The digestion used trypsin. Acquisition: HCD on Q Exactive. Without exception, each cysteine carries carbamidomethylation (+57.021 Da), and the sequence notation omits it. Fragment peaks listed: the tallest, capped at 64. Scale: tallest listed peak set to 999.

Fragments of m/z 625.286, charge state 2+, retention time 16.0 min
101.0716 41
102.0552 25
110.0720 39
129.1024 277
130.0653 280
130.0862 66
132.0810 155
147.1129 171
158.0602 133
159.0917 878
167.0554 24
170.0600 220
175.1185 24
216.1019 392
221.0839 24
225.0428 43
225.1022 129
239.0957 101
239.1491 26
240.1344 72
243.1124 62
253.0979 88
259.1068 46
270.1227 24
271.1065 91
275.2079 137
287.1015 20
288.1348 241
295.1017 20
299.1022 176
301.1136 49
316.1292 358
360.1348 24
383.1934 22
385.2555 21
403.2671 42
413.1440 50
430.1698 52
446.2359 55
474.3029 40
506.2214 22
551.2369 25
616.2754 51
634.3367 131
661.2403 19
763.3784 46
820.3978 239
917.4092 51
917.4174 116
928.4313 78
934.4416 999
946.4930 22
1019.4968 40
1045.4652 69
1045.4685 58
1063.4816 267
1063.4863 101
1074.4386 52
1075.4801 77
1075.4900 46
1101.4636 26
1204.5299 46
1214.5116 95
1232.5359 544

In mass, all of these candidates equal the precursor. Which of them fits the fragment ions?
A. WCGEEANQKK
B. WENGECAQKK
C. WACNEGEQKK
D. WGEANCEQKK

B, sequence WENGECAQKK. Matched ions (b and y): 4 for A, 11 for B, 5 for C and 4 for D.

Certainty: confident
Annotated peaks: y1 147.1129 | y2 275.2079 | y3 403.2671 | y4 474.3029 | y5 634.3367 | y6 763.3784 | y7 820.3978 | y8 934.4416 | y9 1063.4816 | b2 316.1292 | b3 430.1698 | y1-18 129.1024 | y1-17 130.0862 | y3-18 385.2555 | y8-17 917.4174 | y9-18 1045.4685 | b3-17 413.1440 | a2 288.1348 | precursor-18^2 616.2754 | internal-ENG 301.1136 | internal-CAQ 360.1348 | Imm-Q 101.0716 | Imm-E 102.0552 | Imm-W 159.0917